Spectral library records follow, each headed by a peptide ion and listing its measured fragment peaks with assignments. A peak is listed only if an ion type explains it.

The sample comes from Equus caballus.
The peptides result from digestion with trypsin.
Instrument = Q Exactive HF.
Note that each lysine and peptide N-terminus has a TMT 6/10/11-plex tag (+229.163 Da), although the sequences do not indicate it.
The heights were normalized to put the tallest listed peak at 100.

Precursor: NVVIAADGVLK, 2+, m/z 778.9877
230.170, 100% intact tag
316.218, 5% a1
344.213, 34% b1
376.275, 34% y1
415.286, 19% a2
443.281, 41% b2
489.359, 19% y2
514.355, 5% a3
542.349, 44% b3
588.428, 3% y3
627.439, 3% y4-H2O
645.449, 31% y4
655.433, 23% b4
726.470, 14% b5
760.476, 8% y5
770.479, 3% precursor-NH3 2+
797.508, 6% b6
831.513, 11% y6
902.550, 18% y7
912.534, 14% b7
969.556, 6% b8
1015.634, 15% y8
1068.625, 7% b9
1114.702, 10% y9
1181.707, 3% b10
1213.771, 4% y10
Conf.: secure

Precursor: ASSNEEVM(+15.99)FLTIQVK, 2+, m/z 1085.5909
120.081, 7% imm. F
215.139, 3% int. LT
230.170, 72% intact tag
273.212, 14% a1
301.207, 28% b1
360.244, 4% a2
376.275, 56% y1
388.239, 15% b2
447.276, 4% a3
475.271, 10% b3
475.344, 28% y2
561.320, 4% a4
586.375, 7% y3-NH3
589.314, 13% b4
603.402, 37% y3
690.361, 10% a5
716.486, 20% y4
718.356, 21% b5
817.534, 23% y5
819.404, 12% a6
847.399, 49% b6
918.472, 26% a7
930.618, 12% y6
946.467, 38% b7
1029.504, 20% b8-CH4SO
1053.596, 100% precursor-CH4SO 2+
1077.686, 11% y7
1093.503, 10% b8
1160.724, 20% y8-CH4SO
1176.573, 17% b9-CH4SO
1240.569, 6% b9
1259.792, 7% y9-CH4SO
1289.658, 14% b10-CH4SO
1353.655, 5% b10
1388.832, 5% y10-CH4SO
1390.705, 11% b11-CH4SO
1436.690, 3% b11-H2O
1454.704, 4% b11
1503.789, 4% b12-CH4SO
1631.838, 7% b13-CH4SO
1730.916, 4% b14-CH4SO
Conf.: secure

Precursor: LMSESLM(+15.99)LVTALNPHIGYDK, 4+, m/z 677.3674
110.072, 21% imm. H
145.097, 6% int. TA-CO
173.092, 14% int. TA
207.124, 13% int. PH-CO
223.155, 9% int. HI-CO
228.134, 9% int. LN
230.170, 61% intact tag
233.132, 14% int. LM(+15.99)-CO
235.119, 43% int. PH
251.150, 7% int. HI
261.126, 7% int. LM(+15.99)
286.176, 7% int. TAL
343.254, 11% b1
348.203, 7% int. PHI
376.275, 42% y1
474.294, 16% b2
481.269, 20% y6 2+
491.302, 11% y2
529.793, 36% y7 2+
561.326, 13% b3
643.357, 9% y9 2+
654.366, 10% y3
662.373, 6% a4
690.368, 35% b4
711.386, 100% y4
729.401, 18% y11 2+
749.408, 9% a5
759.389, 43% b5-H2O
777.401, 77% b5
778.935, 7% y12 2+
824.470, 53% y5
862.489, 7% a6
872.473, 16% b6-H2O
890.484, 51% b6
961.529, 13% y6
973.520, 10% b7-CH4SO
1037.520, 29% b7
1058.582, 35% y7
Conf.: secure

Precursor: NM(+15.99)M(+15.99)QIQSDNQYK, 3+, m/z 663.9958
136.076, 14% imm. Y
230.170, 65% intact tag
242.149, 6% int. QI
316.217, 5% a1
344.213, 17% b1
376.275, 100% y1
427.250, 7% b2-CH4SO
445.167, 5% int. QSDN
491.248, 42% b2
539.339, 86% y2
574.285, 14% b3-CH4SO
638.283, 28% b3
650.368, 12% y3-NH3
667.397, 19% y3
702.343, 40% b4-CH4SO
738.346, 10% a4
764.413, 6% y4-NH3
766.342, 51% b4
781.440, 19% y4
815.427, 17% b5-CH4SO
851.431, 6% a5
879.428, 21% b5
896.466, 11% y5
943.485, 8% b6-CH4SO
966.473, 9% y6-NH3
983.498, 23% y6
1007.484, 6% b6
1111.559, 8% y7
Conf.: secure